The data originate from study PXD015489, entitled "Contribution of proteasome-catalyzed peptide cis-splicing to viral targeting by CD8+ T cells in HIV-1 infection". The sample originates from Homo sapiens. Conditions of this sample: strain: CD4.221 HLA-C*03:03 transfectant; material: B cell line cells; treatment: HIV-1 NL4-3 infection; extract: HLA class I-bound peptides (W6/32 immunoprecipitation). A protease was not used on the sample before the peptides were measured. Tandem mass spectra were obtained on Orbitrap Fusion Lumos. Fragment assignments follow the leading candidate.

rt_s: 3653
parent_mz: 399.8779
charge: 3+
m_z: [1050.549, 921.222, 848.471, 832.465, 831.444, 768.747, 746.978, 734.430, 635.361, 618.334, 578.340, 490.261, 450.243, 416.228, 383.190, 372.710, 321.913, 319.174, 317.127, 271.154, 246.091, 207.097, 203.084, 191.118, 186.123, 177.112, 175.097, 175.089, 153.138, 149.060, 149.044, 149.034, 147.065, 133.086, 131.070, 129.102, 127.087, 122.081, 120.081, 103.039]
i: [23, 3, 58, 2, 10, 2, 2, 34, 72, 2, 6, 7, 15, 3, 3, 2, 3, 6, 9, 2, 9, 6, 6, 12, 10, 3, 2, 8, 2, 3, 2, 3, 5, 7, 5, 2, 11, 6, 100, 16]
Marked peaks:
- immonium F, 120.081
- internal AM-28, 175.089
- internal GK, 186.123
- a2, 191.118
- internal AM, 203.084
- internal MN, 246.091
- internal AMN, 317.127
- y8-17^2, 416.228
- y4, 450.243
- y9^2, 490.261
- y5, 578.340
- y6-17, 618.334
- y6, 635.361
- y7, 734.430
- y8-17, 831.444
- y8, 848.471
- y10, 1050.549
Leading candidate: FAMNVGKARGF
P(correct): 99%
Competing matches: none found
Calculated mass: 1196.6124 Da; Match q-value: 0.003; Taxon: Homo sapiens